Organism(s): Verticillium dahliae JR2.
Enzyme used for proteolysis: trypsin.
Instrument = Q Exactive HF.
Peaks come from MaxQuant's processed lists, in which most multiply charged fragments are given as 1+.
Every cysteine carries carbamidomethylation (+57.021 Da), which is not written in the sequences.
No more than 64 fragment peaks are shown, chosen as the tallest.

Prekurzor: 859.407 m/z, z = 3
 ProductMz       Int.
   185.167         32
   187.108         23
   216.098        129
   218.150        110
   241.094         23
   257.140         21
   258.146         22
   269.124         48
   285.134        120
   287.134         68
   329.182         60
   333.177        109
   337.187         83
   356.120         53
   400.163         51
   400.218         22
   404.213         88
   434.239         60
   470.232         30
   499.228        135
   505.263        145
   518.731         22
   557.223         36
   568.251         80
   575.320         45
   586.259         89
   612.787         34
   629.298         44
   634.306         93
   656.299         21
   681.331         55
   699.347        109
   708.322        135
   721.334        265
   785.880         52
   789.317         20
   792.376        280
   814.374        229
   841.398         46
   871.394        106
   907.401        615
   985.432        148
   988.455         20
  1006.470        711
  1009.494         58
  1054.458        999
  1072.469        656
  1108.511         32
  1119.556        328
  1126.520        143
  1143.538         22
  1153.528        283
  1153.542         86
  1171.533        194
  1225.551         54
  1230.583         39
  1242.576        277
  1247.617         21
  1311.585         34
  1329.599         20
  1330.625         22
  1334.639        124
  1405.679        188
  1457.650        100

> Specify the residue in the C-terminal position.
Lysine, symbol K.

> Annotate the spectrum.
218.150 is y2+, 333.177 is y3+, 404.213 is y4+, 505.263 is y5+, 634.306 is y6+, 721.334 is y7+, 792.376 is y8+, 907.401 is y9+, 1006.470 is y10+, 1119.556 is y11+, 1247.617 is y12+, 1334.639 is y13+, 1405.679 is y14+, 285.134 is b2+, 400.163 is b3+, 499.228 is b4+, 586.259 is b5+, 699.347 is b6+, 814.374 is b7+, 871.394 is b8+, 985.432 is b9+, 1072.469 is b10+, 1171.533 is b11+, 1242.576 is b12+, 1329.599 is b13+, 1457.650 is b14+, 785.880 is b15++, 988.455 is y10-H2O+, 1230.583 is y12-NH3+, 568.251 is b5-H2O+, 681.331 is b6-H2O+, 1054.458 is b10-H2O+, 1153.528 is b11-H2O+, 1225.551 is b12-NH3+, 612.787 is b12-H2O++, 1311.585 is b13-H2O+, 656.299 is b13-H2O++, 257.140 is a2+, 1143.538 is a11+, 187.108 is int(VS), 216.098 is int(SQ), 258.146 is int(SVA), 269.124 is int(ASQ-H2O), 287.134 is int(ASQ), 329.182 is int(SQL), 400.218 is int(ASQL)

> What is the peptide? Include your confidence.
HFDVSLDGNSVASQLVDASETADAK 0.99

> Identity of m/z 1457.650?
The annotation at m/z 1457.650 is b14+, which stands for the first 14 residues (HFDVSLDGNSVASQ), charge 1+.

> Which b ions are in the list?
b2, b3, b4, b5, b6, b7, b8, b9, b10, b11, b12, b13, b14 and b15.

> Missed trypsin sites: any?
Zero.

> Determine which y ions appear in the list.
y2, y3, y4, y5, y6, y7, y8, y9, y10, y11, y12, y13 and y14.